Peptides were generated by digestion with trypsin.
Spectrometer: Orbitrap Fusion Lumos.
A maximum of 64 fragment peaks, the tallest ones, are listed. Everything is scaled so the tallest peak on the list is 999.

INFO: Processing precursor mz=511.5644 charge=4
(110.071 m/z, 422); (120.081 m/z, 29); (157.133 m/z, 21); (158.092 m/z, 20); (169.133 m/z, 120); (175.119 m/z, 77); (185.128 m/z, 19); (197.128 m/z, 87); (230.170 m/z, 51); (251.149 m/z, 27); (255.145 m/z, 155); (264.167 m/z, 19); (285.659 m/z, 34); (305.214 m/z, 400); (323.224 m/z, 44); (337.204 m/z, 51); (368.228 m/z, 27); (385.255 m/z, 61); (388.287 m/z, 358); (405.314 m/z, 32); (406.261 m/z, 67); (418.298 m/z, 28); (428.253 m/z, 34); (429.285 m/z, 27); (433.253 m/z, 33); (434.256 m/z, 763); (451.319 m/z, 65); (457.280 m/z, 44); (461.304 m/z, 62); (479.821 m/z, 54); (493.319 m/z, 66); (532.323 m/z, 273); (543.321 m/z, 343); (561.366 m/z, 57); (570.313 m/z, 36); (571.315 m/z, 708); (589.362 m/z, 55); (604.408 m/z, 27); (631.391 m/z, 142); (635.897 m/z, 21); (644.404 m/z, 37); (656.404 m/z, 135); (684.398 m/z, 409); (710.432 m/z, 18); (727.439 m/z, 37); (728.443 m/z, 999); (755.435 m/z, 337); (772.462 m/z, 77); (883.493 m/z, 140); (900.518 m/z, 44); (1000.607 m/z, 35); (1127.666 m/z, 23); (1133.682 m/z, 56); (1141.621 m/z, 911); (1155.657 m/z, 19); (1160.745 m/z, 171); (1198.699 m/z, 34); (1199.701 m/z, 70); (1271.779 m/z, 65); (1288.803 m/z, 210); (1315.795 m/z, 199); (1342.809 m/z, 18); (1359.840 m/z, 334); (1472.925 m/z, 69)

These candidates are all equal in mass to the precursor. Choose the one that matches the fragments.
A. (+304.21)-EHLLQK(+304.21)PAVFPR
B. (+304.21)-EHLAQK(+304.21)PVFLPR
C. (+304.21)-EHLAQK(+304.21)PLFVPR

Best fit: B
The matched b and y ions number 6 for A, 15 for B and 13 for C.

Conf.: 99%
Identified fragments: 110.071: H immonium | 120.081: F immonium | 157.133: int. LA-CO | 158.092: y1-NH3 | 169.133: int. PV-CO | 175.119: y1 | 185.128: int. LA | 197.128: int. PV | 251.149: int. HL | 255.145: y2-NH3 | 305.214: whole tag | 368.228: y3-NH3 | 385.255: y3 | 406.261: a1 | 434.256: b1 | 457.280: int. PVFL | 532.323: y4 | 543.321: a2 | 561.366: int. QK(+304.21) | 571.315: b2 | 631.391: y5 | 656.404: a3 | 684.398: b3 | 727.439: a4 | 728.443: y6 | 755.435: b4 | 883.493: b5 | 1160.745: y7 | 1271.779: y8-NH3 | 1288.803: y8 | 1315.795: b6 | 1342.809: y9-NH3 | 1359.840: y9 | 1472.925: y10